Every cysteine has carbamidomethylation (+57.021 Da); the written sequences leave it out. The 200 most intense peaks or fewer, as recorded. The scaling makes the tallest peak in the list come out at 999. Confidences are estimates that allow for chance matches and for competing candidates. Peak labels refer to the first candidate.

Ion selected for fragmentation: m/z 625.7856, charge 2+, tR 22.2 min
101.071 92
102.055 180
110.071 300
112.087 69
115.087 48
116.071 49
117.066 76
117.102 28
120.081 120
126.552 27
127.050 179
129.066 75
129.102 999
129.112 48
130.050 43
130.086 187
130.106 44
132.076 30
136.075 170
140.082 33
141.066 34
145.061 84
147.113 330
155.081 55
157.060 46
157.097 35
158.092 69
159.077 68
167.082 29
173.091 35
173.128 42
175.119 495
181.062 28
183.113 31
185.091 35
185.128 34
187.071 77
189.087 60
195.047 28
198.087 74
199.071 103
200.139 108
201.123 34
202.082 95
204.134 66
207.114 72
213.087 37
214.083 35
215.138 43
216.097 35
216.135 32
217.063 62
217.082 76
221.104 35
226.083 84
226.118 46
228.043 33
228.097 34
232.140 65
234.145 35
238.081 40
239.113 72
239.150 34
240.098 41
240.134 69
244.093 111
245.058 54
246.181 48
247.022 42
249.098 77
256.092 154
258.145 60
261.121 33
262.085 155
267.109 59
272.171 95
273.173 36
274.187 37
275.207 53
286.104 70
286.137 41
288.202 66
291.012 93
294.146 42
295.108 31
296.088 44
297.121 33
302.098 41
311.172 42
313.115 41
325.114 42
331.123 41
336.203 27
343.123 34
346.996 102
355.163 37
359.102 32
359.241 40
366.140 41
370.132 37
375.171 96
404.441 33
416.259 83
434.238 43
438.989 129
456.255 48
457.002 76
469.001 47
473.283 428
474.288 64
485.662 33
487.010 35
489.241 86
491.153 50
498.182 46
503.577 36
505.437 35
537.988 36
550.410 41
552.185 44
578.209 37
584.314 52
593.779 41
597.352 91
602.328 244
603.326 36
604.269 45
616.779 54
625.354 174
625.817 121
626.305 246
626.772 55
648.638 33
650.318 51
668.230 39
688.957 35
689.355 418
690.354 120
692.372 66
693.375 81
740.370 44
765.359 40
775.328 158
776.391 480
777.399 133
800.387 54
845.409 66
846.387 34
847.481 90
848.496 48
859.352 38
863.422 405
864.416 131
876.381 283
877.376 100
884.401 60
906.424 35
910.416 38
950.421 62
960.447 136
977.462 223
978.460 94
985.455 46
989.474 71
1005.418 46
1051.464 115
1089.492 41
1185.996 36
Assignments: 175.119 is y1, 288.202 is y2, 359.241 is y3, 416.259 is y4, 473.283 is y5, 602.328 is y6, 689.355 is y7, 776.391 is y8, 863.422 is y9, 977.462 is y10, 145.061 is b2, 158.092 is y1-NH3, 456.255 is y5-NH3, 584.314 is y6-H2O, 845.409 is y9-H2O, 846.387 is y9-NH3, 127.050 is b2-H2O, 256.092 is b3-H2O, 370.132 is b4-H2O, 117.066 is a2, 616.779 is precursor-H2O++, 226.083 is int. EGG-H2O, 244.093 is int. EGG, 313.115 is int. SEN-H2O, 331.123 is int. SEN, 102.055 is imm(E), 112.087 is imm(R-NH3), 129.112 is imm(R), 474.288 is y5 13C, 603.326 is y6 13C, 690.354 is y7 13C, 777.399 is y8 13C, 978.460 is y10 13C
ID: GSENSSSEGGALR
Probability: 0.99
Close rivals: none in contention
PTMs: none
Molecular formula: C47H79N17O23
Calculated mass: 1249.5535 Da
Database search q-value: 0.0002
Protein match: Guanine nucleotide exchange factor DBS (MCF2L, O15068)
Location: 588-600
Protein's organism: Homo sapiens
Residues the ladder does not order: G1-S2

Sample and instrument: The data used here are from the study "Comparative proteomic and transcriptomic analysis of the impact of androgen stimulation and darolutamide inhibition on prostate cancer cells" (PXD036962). organism=Homo sapiens. Recorded for this sample: strain: VCaP; material: prostate cancer cell line. Digested with trypsin. Peptides were fragmented with HCD and the spectra were recorded on Q Exactive Plus.